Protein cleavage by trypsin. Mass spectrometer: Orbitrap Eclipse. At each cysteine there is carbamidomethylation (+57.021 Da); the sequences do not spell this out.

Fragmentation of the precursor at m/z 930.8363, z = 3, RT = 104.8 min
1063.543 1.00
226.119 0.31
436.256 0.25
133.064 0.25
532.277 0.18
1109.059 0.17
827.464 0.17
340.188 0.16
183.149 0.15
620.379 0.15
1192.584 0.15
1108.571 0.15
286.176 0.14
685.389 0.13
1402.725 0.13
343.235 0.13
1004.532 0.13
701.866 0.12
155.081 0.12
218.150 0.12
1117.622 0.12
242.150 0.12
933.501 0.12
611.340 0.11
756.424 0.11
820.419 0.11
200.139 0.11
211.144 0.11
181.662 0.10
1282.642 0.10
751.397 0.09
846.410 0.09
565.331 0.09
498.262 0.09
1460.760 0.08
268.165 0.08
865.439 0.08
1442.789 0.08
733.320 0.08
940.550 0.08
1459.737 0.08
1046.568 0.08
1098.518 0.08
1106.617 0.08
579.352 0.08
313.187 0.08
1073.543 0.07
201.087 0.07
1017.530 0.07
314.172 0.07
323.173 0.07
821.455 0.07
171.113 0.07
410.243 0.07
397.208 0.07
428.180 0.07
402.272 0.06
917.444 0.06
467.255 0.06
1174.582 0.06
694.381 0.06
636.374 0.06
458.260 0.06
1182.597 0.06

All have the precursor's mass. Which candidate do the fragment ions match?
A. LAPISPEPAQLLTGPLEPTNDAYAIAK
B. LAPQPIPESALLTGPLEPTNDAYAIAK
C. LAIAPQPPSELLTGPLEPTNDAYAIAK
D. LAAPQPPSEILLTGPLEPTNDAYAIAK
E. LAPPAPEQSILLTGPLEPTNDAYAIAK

Candidate B. Series b and y, matched ions: 15 for A, 17 for B, 14 for C, 14 for D and 14 for E.

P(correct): 99%
Peak annotations: 200.139 y2-18, 218.150 y2, 268.165 GPL internal, 323.173 PQP internal, 340.188 IPE internal, 397.208 GPLE internal, 402.272 y4, 410.243 b4, 428.180 PTND internal, 436.256 PQPI internal, 532.277 y10^2, 565.331 y5, 611.340 PESALL internal, 620.379 b6, 636.374 y6, 701.866 y13^2, 751.397 y7, 865.439 y8, 933.501 b9, 1004.532 b10, 1063.543 y10, 1117.622 b11, 1174.582 y11-18, 1192.584 y11, 1402.725 y13, 1459.737 y14
Probable co-eluting peptide: NLPAGHGLNAQTGVYEDLLAAGVADPVK, charge 3, m/z 930.82; its peaks: 343.235 y3, 458.260 y4, 685.389 y7, 756.424 y8, 827.464 y9, 940.550 y10, 1073.543 b11, 1460.760 y14